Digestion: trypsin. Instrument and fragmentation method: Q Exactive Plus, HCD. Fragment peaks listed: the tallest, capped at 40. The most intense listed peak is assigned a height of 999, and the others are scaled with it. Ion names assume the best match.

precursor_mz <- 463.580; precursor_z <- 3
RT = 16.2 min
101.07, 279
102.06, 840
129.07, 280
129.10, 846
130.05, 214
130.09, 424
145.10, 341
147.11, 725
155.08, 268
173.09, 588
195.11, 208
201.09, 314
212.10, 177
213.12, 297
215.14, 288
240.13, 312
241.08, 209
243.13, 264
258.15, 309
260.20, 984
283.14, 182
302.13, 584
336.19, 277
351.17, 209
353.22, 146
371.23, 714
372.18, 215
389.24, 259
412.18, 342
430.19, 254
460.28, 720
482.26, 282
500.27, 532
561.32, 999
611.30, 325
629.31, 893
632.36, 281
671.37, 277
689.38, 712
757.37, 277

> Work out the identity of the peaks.
561.32 = y5 | 260.20 = y2 | 629.31 = b5 | 129.10 = y1-H2O | 102.06 = imm E | 147.11 = y1 | 460.28 = y4 | 371.23 = b3 | 689.38 = y7 | 173.09 = internal AT | 302.13 = internal TAE | 500.27 = b4 | 130.09 = y1-NH3 | 145.10 = internal AT-CO | 611.30 = b5-H2O | 201.09 = internal EA | 240.13 = b2-H2O | 258.15 = b2 | 215.14 = internal EL-CO | 482.26 = b4-H2O | 632.36 = y6 | 129.07 = internal AG | 101.07 = internal AG-CO | 336.19 = y7-H2O^2+ | 671.37 = y7-H2O | 757.37 = b7 | 155.08 = internal AT-H2O | 243.13 = internal EL | 389.24 = y3 | 372.18 = internal ELE | 353.22 = b3-H2O

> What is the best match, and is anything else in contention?
KELEEAGATAEIK, high, 98%

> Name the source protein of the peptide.
Large ribosomal subunit protein bL12 (rplL, A0ABY2CR36, Methylomonas methanica), residues 110 to 122 (not unique: other genes encoding it, 1).

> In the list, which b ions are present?
b2, b3, b4, b5 and b7.

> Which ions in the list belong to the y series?
y1, y2, y3, y4, y5, y6 and y7.

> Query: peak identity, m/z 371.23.
m/z 371.23, ion b3, the first 3 residues (KEL), charge 1+.